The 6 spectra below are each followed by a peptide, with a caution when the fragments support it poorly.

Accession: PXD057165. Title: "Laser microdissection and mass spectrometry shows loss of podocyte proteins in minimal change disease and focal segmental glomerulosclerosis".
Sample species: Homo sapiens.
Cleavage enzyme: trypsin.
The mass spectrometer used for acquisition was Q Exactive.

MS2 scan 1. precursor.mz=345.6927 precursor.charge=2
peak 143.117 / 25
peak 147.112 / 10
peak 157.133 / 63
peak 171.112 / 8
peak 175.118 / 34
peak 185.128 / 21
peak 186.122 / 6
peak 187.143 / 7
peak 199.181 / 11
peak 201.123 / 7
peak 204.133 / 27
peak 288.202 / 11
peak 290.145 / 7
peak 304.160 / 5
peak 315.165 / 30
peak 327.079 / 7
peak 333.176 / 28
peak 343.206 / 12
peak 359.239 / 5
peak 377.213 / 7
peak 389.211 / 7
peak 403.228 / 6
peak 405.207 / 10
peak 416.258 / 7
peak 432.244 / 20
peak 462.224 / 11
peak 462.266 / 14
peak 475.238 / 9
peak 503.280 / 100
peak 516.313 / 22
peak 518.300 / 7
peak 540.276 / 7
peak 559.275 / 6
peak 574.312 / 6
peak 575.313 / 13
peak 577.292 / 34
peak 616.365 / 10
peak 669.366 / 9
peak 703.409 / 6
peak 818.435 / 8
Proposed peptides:
1. LSNGTAK 80%
2. other 20%
Fragment matches:
147.112,y1
201.123,b2
315.165,b3
559.275,y6-18
577.292,y6

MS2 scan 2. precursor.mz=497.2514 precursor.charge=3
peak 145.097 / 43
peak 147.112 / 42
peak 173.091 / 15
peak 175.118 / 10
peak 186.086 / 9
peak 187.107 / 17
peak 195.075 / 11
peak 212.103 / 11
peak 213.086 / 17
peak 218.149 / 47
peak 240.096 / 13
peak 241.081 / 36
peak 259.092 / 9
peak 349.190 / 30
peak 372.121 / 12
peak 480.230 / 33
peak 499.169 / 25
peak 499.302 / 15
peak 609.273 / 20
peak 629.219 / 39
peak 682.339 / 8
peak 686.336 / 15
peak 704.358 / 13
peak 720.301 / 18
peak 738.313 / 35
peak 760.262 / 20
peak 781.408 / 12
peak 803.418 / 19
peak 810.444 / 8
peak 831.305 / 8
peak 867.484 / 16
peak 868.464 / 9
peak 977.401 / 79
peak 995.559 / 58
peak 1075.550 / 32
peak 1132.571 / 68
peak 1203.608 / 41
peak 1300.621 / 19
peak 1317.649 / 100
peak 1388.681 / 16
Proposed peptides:
1. TANAGPPRPSSSGYK 90%
Theoretical neutral mass: 1488.7321 Da
Precursor mass error: +0.2 ppm
Fragment matches:
145.097,a2
147.112,y1
173.091,b2
686.336,y14-17^2
1075.550,y10
1132.571,y11
1203.608,y12
1300.621,y13-17
1317.649,y13
1388.681,y14

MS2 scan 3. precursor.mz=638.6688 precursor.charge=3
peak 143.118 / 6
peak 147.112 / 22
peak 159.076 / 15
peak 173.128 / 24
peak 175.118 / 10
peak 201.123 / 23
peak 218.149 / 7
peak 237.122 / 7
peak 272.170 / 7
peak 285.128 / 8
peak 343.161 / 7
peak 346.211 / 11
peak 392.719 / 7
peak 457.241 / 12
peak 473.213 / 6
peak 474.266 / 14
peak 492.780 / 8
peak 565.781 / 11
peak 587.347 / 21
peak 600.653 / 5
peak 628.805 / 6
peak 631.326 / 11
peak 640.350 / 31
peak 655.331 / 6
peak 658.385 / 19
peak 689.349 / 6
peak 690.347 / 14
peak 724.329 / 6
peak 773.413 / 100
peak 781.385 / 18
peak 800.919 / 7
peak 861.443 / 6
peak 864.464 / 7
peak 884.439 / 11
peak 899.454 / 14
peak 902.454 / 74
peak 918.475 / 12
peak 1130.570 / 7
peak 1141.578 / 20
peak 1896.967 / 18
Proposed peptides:
1. DAKNKLNDLEDALQQAK 99%
Theoretical neutral mass: 1912.9854 Da
Precursor mass error: -0.4 ppm
Fragment matches:
147.112,y1
159.076,a2
201.123,y2-17
218.149,y2
343.161,int. LND
346.211,y3
392.719,b7^2
457.241,y4-17
474.266,y4
565.781,y10^2
587.347,y5
628.805,b11^2
658.385,y6
773.413,y7
864.464,y15^2
884.439,b16^2
899.454,b8
902.454,y8
1130.570,y10
1141.578,b10

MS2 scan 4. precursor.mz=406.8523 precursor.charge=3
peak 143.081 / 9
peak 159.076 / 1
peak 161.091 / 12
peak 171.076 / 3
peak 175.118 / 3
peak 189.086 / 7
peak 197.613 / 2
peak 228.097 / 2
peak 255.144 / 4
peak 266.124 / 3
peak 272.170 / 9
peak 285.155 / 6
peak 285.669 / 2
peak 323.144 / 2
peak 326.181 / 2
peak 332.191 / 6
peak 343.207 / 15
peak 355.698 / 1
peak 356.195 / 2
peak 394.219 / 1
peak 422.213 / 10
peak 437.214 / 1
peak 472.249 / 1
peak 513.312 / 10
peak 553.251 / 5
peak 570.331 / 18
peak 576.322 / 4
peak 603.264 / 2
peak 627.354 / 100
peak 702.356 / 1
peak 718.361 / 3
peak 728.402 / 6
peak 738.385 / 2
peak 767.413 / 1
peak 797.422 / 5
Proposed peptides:
1. AAAAAEEGM(+15.99)EPR 90%
Theoretical neutral mass: 1217.5347 Da
Precursor mass error: +0.3 ppm
Fragment matches:
143.081,b2
175.118,y1
255.144,y2-17
272.170,y2
285.155,b4
356.195,b5

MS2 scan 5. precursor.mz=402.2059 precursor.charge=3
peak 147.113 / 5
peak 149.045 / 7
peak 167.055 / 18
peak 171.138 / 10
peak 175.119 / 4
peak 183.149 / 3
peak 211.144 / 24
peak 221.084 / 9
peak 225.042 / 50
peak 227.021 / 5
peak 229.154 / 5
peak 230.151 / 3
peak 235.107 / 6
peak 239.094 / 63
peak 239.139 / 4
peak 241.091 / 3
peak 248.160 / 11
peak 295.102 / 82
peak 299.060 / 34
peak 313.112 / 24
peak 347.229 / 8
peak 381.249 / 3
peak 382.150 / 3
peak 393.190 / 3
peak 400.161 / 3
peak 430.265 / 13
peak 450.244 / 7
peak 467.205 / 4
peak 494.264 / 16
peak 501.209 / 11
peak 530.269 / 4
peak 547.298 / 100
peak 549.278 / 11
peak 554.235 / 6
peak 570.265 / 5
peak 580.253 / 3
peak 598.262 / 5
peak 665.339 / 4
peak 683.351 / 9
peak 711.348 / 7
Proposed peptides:
1. DFHTPIM(+15.99)VTK 90%
Theoretical neutral mass: 1203.5958 Da
Precursor mass error: +0.1 ppm
Fragment matches:
147.113,y1
230.151,y2-18
235.107,a2
248.160,y2
347.229,y3
382.150,b3-18
400.161,b3
430.265,y4-64
494.264,y4
501.209,b4
570.265,a5
580.253,b5-18
598.262,b5
683.351,a6
711.348,b6

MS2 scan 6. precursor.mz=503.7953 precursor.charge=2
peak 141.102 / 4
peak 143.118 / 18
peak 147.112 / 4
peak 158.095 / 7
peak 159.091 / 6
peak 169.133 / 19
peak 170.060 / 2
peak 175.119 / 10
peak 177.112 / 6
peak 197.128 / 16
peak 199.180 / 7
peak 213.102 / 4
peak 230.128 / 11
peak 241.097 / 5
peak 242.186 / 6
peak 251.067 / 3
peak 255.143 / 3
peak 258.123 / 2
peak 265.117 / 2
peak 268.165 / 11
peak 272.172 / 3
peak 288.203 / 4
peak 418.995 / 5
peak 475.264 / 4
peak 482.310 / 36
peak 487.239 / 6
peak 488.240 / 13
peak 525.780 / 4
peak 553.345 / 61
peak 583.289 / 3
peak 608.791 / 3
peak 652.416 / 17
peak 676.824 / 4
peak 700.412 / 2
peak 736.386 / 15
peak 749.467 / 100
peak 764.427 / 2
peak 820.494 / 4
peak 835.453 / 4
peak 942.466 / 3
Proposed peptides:
1. WAPVAPLPR 99%
Theoretical neutral mass: 1005.5760 Da
Precursor mass error: +0.1 ppm
Fragment matches:
158.095,y1-17
159.091,imm. W
169.133,int. PV-28
175.119,y1
197.128,int. PV
230.128,a2
255.143,y2-17
258.123,b2
268.165,int. APV
272.172,y2
482.310,y4
553.345,y5
652.416,y6
749.467,y7
820.494,y8